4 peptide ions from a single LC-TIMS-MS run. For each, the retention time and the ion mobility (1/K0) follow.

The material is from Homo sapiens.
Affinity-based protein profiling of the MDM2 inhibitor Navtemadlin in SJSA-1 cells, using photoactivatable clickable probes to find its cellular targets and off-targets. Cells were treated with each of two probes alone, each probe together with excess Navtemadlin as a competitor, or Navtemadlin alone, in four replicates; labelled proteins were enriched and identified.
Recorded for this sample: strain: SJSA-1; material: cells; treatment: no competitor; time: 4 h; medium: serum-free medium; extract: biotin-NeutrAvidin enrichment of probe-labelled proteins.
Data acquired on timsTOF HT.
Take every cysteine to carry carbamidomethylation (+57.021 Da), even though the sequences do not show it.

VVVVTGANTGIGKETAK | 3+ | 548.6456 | 7.3 min | 0.921
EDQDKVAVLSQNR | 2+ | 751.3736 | 5.8 min | 0.988
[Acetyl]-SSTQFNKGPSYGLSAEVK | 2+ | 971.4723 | 9.7 min | 1.191
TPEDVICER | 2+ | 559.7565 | 6.9 min | 0.902